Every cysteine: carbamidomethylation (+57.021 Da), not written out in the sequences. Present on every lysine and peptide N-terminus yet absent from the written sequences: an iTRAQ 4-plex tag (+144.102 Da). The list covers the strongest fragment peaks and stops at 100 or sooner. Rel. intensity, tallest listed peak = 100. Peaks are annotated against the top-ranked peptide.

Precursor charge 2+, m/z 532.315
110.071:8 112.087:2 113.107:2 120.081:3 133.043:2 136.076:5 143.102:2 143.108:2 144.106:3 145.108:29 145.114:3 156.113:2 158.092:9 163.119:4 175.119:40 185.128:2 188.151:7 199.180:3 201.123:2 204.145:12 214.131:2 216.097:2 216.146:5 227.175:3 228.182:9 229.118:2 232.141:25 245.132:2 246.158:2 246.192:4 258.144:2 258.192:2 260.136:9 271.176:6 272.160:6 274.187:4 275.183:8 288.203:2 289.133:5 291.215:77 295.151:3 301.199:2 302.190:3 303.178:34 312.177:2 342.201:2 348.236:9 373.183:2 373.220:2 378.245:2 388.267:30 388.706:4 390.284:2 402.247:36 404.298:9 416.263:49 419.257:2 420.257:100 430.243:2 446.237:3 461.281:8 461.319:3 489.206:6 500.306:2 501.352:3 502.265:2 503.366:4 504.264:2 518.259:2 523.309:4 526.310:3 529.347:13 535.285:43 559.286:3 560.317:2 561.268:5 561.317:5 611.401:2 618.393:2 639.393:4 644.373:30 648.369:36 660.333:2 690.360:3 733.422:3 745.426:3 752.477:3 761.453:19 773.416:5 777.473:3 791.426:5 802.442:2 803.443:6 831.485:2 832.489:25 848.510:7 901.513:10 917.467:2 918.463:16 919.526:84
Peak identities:
291.215: y1
420.257: y2
535.285: y3
648.369: y4
761.453: y5
832.489: y6
232.141: b1
303.178: b2
416.263: b3
529.347: b4
644.373: b5
773.416: b6
274.187: y1-NH3
402.247: y2-H2O
518.259: y3-NH3
204.145: a1
275.183: a2
388.267: a3
501.352: a4
745.426: a6
523.309: precursor-H2O++
185.128: int. AL
199.180: int. LL-CO
201.123: int. LD-CO
227.175: int. LL
229.118: int. LD
342.201: int. LLD
145.108: whole tag
First choice: SALLDEK
Confidence: 0.98
Lower-ranked matches: none
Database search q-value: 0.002
From protein: Myosin-10 (Myh10, Q61879)
Protein positions: 1725-1731
Taxon: Mus musculus
Residues the ladder does not order: none

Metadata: Sample species: Mus musculus. Conditions of this sample: material: sperm; itraq mix: Cmtm4 knockout and wild type. Enzymatic digestion was performed using trypsin. Mass spectrometer: Q Exactive.